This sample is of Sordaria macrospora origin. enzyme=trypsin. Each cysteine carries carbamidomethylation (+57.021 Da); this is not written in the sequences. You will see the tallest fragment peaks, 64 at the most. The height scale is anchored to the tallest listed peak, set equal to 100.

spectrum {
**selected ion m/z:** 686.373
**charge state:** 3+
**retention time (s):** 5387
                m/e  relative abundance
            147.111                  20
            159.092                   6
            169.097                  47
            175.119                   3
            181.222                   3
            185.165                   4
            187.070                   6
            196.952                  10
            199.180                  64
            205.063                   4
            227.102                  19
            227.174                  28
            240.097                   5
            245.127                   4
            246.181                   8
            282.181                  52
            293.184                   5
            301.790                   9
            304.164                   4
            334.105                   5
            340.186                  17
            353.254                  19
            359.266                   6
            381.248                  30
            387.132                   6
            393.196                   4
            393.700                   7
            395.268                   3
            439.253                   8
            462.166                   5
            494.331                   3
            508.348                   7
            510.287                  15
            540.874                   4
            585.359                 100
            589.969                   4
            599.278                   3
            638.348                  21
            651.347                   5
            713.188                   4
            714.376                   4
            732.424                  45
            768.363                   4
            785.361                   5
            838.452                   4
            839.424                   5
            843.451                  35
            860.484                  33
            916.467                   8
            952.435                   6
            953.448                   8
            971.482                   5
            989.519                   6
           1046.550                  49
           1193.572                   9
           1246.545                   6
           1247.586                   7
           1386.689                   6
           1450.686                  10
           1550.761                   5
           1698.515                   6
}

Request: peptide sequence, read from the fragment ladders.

A neutral mass of 2056.097 Da follows from the precursor at m/z 686.373 with charge 3+.

y series (read from the C-terminus; start 19.018, water plus a proton):
y1 147.111: +128.093 = K
y2 246.181: +99.070 = V
y3 359.266: +113.085 = L/I
y5 585.359: +226.093 = possibly E + P (order not shown)
y6 732.424: +147.065 = F
y7 860.484: +128.060 = Q
y8 989.519: +129.035 = E
y9 1046.550: +57.031 = G
y10 1193.572: +147.022 = M(+15.99)
y12 1450.686: +257.114 = possibly A + W, or E + Q (order not shown)
From the final y ion to the full peptide (MH+): 606.42 = an open gap

b ions, from the N-terminus, starting at a proton (1.007):
b2 227.174: +226.167 = maybe L/I + L/I
b4 395.268: +168.094 = possibly A + P (order not shown)
b5 508.348: +113.080 = L/I

Given the precursor mass, the b ion at 508.348 and the y ion at 1450.686 break bonds that are 99.08 apart: V

Combined: [226.167 Da][168.094 Da]LV[257.114 Da]M[+15.9949]GEQF[226.093 Da]LVK. These steps give only the mass of each gap. I and L are not distinguished.

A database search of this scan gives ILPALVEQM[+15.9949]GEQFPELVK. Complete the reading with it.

226.167 = IL (calculated 226.168)
168.094 = PA (calculated 168.090)
257.114 = EQ (calculated 257.101)
226.093 = PE (calculated 226.095)
The whole peptide comes to 2056.091 Da, against 2056.097 measured.

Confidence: very strong
Marked peaks:
147.111  y1
169.097  internal PA
187.070  internal GE
199.180  a2
205.063  internal M[+15.9949]G
227.102  internal PE
227.174  b2
245.127  internal FP
246.181  y2
282.181  internal LPA
293.184  y5²⁺
334.105  internal M[+15.9949]GE
340.186  internal PEL
359.266  y3
381.248  internal PALV
395.268  b4
439.253  internal PELV
462.166  internal EQM[+15.9949]G
508.348  b5
510.287  internal PALVE
585.359  y5
638.348  internal PALVEQ
732.424  y6
843.451  y7-NH3
860.484  y7
989.519  y8
1046.550  y9
1193.572  y10
1386.689  y12-CH4SO
1450.686  y12